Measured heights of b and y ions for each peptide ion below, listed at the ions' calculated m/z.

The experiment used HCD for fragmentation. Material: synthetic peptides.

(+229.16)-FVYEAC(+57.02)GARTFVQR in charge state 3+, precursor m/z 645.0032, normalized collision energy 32
175.119:0.85 "y1",303.178:0.07 "y2",377.239:0.28 "b1",402.246:0.09 "y3",467.764:0.07 "y8^2+"
476.307:0.32 "b2",549.314:0.12 "y4",583.298:1.00 "y10^2+",642.324:0.16 "b9^2+",647.820:0.05 "y11^2+"
650.362:0.30 "y5",692.848:0.12 "b10^2+",729.351:0.23 "y12^2+",766.382:0.37 "b11^2+",768.413:0.80 "b4"
778.886:0.34 "y13^2+",815.916:0.44 "b12^2+",839.450:0.40 "b5",879.945:0.92 "b13^2+",999.481:0.06 "b6"
1127.539:0.06 "b8"

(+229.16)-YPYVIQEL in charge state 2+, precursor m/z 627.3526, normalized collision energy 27
132.102:0.09 "y1",261.145:0.07 "y2",389.203:0.08 "y3",393.234:0.09 "b1",502.287:0.02 "y4"
653.350:0.18 "b3",752.418:1.00 "b4",865.502:0.59 "b5",993.561:0.29 "b6",1122.603:0.03 "b7"

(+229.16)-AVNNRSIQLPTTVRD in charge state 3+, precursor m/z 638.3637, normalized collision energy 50
134.045:0.05 "y1",290.146:0.17 "y2",301.207:1.00 "b1",389.214:0.14 "y3",392.735:0.26 "b5^2+"
400.276:0.65 "b2",436.251:0.26 "b6^2+",490.262:0.14 "y4",492.793:0.29 "b7^2+",514.319:0.60 "b3"
556.822:0.95 "b8^2+",591.310:0.12 "y5",613.364:0.29 "b9^2+",628.362:0.33 "b4",688.362:0.48 "y6"
712.415:0.05 "b11^2+",784.463:0.06 "b5",801.446:0.11 "y7",929.505:0.13 "y8",1129.621:0.08 "y10"

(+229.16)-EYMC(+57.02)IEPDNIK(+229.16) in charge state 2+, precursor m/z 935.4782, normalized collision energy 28
359.213:0.46 "b1",376.276:0.58 "y1",489.360:0.12 "y2",522.276:0.34 "b2",603.403:0.83 "y3"
653.317:0.29 "b3",718.430:0.04 "y4",813.347:0.31 "b4",815.482:1.00 "y5",944.525:0.35 "y6"
1055.474:0.67 "b6",1057.609:0.13 "y7",1152.527:0.02 "b7",1217.640:0.13 "y8",1267.554:0.27 "b8"
1348.680:0.07 "y9",1381.597:0.06 "b9",1494.681:0.06 "b10",1511.744:0.07 "y10"

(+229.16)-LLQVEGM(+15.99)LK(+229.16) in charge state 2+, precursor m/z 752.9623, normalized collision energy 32
343.254:1.00 "b1",376.276:0.43 "y1",456.338:0.71 "b2",489.360:0.29 "y2",584.397:0.71 "b3"
683.465:0.43 "b4",693.417:0.29 "y4",812.508:0.43 "b5",822.459:0.29 "y5",921.528:0.14 "y6"
1049.586:0.14 "y7",1162.670:0.29 "y8"

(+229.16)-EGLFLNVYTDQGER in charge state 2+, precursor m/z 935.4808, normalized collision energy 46
175.119:0.89 "y1",304.162:0.04 "y2",359.213:0.65 "b1",361.183:0.11 "y3",416.234:1.00 "b2"
489.242:0.67 "y4",529.318:1.00 "b3",604.269:0.05 "y5",676.387:0.84 "b4",705.316:0.03 "y6"
789.471:0.26 "b5",868.380:0.04 "y7",903.514:0.36 "b6",967.448:0.02 "y8",1002.582:0.03 "b7"
1081.491:0.02 "y9"

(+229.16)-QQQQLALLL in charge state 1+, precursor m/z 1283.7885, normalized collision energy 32
358.229:0.25 "b1",486.287:0.27 "b2",614.346:0.36 "b3",742.405:0.72 "b4",855.489:0.70 "b5"
926.526:1.00 "b6",1039.610:0.71 "b7",1152.694:0.32 "b8"

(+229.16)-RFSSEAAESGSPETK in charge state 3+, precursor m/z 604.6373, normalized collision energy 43
147.113:0.38 "y1",193.639:0.04 "b1^2+",248.160:0.63 "y2",310.690:0.03 "b3^2+",354.206:0.04 "b4^2+"
386.271:0.05 "b1",418.727:0.44 "b5^2+",454.245:0.48 "b6^2+",474.256:0.26 "y4",489.764:0.55 "b7^2+"
554.285:1.00 "b8^2+",561.288:0.02 "y5",597.801:0.48 "b9^2+",618.309:0.10 "y6",620.372:0.02 "b3"
626.312:0.84 "b10^2+",669.828:0.43 "b11^2+",705.341:0.07 "y7",707.404:0.03 "b4",718.354:0.02 "b12^2+"
782.876:0.04 "b13^2+",836.446:0.14 "b5",907.484:0.12 "b6",978.521:0.11 "b7",1107.563:0.08 "b8"
1194.595:0.03 "b9",1251.617:0.04 "b10",1338.649:0.03 "b11"

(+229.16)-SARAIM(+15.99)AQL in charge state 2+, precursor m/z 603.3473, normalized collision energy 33
132.102:0.04 "y1",260.160:0.13 "y2",308.192:0.03 "b4^2+",317.202:0.07 "b1",331.198:0.05 "y3"
364.734:0.04 "b5^2+",388.239:0.03 "b2",438.252:0.13 "b6^2+",473.771:0.15 "b7^2+",537.800:1.00 "b8^2+"
544.340:0.06 "b3",615.378:0.03 "b4",728.462:0.05 "b5",875.497:0.05 "b6",946.534:0.05 "b7"

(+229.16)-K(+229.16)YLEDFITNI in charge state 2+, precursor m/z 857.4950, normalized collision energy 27
246.145:0.10 "y2",347.193:0.16 "y3",460.277:0.02 "y4",554.326:0.62 "b5^2+",587.428:0.04 "b1"
607.345:0.03 "y5",627.860:0.48 "b6^2+",684.402:1.00 "b7^2+",734.926:0.83 "b8^2+",750.491:0.02 "b2"
791.948:0.73 "b9^2+",863.576:0.03 "b3",992.618:0.06 "b4",1107.645:0.08 "b5",1254.714:0.09 "b6"
1367.797:0.18 "b7",1468.845:0.04 "b8"

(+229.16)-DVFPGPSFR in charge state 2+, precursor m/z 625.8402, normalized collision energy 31
175.119:0.36 "y1",322.187:0.05 "y2",345.197:0.58 "b1",409.219:0.01 "y3",444.266:0.50 "b2"
506.272:0.06 "y4",591.334:1.00 "b3",660.346:0.64 "y6",688.387:0.05 "b4",745.408:0.43 "b5"
807.415:0.28 "y7",906.483:0.49 "y8",929.493:0.15 "b7",1076.561:0.10 "b8"

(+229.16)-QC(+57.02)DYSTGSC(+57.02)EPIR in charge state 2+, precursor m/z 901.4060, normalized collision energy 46
175.119:0.90 "y1",358.229:0.60 "b1",385.256:0.89 "y3",514.298:0.07 "y4",518.259:0.10 "b2"
633.286:1.00 "b3",761.361:0.07 "y6",796.350:0.28 "b4",818.383:0.11 "y7",883.382:0.13 "b5"
919.430:0.04 "y8",984.429:0.05 "b6",1006.462:0.06 "y9",1041.451:0.05 "b7",1169.526:0.17 "y10"

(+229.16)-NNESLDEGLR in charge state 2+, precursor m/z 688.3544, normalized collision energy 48
175.119:1.00 "y1",288.203:0.09 "y2",344.213:0.35 "b1",345.224:0.58 "y3",458.256:0.26 "b2"
474.267:0.72 "y4",587.299:0.41 "b3",589.294:0.07 "y5",674.331:0.28 "b4",702.378:0.03 "y6"
787.415:0.05 "b5",789.410:0.08 "y7",902.442:0.23 "b6",918.453:0.02 "y8",1031.484:0.03 "b7"
1032.496:0.03 "y9",1088.506:0.02 "b8"